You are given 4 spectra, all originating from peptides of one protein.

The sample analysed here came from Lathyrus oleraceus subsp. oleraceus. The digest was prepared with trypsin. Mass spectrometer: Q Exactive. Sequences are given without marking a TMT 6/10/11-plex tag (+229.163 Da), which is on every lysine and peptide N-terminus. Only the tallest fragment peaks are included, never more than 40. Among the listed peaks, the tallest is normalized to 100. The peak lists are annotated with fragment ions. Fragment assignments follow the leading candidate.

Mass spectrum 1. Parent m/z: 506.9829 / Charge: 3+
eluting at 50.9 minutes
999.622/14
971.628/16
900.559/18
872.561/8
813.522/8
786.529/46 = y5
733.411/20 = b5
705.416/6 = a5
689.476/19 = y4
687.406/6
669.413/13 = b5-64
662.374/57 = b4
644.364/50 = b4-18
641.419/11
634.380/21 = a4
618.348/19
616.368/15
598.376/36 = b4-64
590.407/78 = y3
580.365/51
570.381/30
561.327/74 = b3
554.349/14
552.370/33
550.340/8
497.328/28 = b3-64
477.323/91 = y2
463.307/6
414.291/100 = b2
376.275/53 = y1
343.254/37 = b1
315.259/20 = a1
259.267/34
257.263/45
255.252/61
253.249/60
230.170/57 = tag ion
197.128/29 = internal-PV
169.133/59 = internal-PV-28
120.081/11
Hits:
1. IAM(+15.99)TAPVITK	99%
Further peaks fit a co-eluting peptide: KPESVLNTFSSK/4 at m/z 506.81, with 463.307 is y2, 550.340 is y3, 813.522 is b3, 900.559 is b4, 999.622 is b5

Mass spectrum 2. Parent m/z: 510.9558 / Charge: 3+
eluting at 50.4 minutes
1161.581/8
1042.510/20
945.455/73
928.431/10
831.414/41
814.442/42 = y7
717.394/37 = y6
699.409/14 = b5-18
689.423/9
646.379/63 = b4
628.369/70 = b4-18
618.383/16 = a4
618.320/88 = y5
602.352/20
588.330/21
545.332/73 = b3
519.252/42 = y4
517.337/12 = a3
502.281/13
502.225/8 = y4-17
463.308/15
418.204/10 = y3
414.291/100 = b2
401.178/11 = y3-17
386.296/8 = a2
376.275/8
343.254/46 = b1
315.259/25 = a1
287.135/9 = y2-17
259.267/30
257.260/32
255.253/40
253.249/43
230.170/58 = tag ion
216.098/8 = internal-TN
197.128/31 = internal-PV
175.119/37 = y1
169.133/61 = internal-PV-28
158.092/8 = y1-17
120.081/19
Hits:
1. IAMTAPVVTNER	99%

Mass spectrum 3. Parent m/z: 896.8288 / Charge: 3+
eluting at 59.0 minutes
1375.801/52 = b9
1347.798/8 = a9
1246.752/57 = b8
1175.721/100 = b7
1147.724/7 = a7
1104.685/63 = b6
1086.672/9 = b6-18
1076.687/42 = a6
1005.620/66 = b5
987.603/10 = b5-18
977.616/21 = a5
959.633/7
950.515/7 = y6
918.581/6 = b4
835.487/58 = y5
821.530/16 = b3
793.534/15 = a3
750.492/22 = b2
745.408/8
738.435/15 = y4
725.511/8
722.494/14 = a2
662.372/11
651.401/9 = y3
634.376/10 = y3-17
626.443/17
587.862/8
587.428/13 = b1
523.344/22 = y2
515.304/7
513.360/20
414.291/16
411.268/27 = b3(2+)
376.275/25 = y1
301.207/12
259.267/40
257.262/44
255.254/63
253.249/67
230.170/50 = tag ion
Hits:
1. KYAPSVAAEVTYDPSQFK	90%

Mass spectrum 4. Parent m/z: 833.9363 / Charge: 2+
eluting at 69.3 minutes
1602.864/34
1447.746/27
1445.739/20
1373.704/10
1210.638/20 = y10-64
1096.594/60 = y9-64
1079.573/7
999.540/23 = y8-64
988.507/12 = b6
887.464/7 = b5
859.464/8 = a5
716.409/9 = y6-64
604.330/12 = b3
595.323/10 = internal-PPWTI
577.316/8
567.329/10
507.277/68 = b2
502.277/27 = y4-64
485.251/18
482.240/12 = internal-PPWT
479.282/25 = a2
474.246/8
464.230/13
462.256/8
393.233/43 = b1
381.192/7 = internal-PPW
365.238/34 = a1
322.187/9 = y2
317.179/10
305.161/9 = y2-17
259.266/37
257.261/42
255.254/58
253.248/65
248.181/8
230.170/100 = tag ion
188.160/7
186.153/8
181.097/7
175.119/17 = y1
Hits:
1. YNPPWTIPM(+15.99)FR	99%

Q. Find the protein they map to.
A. SOUL heme-binding family protein (KIW84_076631, A0A9D4VYD1, Pisum sativum).

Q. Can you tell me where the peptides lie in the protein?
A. KYAPSVAAEVTYDPSQFK (58-75), IAMTAPVITK (103-112), IAMTAPVVTNER (118-129), YNPPWTIPMFR (208-218).

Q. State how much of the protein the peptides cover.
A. Residue count: 51 covered of 227 total (22%).